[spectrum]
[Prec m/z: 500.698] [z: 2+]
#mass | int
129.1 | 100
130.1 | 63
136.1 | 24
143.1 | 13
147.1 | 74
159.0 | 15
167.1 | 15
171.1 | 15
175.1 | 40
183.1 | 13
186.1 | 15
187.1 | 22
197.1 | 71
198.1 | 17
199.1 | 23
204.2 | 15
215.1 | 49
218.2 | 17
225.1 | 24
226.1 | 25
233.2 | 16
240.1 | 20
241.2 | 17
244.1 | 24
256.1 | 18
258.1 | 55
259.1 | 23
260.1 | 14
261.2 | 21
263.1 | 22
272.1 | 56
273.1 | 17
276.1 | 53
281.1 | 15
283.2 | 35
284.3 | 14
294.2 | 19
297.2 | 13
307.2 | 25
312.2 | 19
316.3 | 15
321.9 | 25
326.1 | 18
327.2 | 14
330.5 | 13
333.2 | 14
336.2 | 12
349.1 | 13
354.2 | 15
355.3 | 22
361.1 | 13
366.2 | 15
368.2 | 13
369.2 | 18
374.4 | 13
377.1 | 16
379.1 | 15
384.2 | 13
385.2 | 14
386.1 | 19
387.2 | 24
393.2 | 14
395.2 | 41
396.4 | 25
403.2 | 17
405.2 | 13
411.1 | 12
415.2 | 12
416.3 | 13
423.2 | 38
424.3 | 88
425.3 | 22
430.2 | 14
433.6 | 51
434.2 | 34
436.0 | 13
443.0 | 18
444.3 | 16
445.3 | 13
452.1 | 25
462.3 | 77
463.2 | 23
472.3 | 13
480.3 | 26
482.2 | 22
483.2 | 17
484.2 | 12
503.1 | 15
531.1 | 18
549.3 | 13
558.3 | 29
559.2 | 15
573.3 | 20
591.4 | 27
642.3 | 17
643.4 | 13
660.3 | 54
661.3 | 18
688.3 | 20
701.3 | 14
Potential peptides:
- ELS[+79.9663]EGEEK [very strong, 99%]
Intensity explained: 22% | Cleavages seen: 5 of 7 | Protein match: Sodium channel protein type 8 subunit alpha (Scn8a, Q9WTU3) | Position in protein: 502-509 | Species: Mus musculus | Measured neutral mass: 999.381 Da | Residues the ladder does not order: E1-S3
Peaks accounted for: y1-H2O 129.1, y1 147.1, a2 215.1, b2-H2O 225.1, y2 276.1, b3-H3PO4 312.2, y3 405.2, y4 462.3, y4+i 463.2, y5 591.4, y6-H3PO4 660.3, y6-H3PO4+i 661.3

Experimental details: The sample was prepared from Mus musculus. Mass spectrometer: Orbitrap Fusion Lumos. Fragment masses are of low resolution, good to about 0.5 m/z.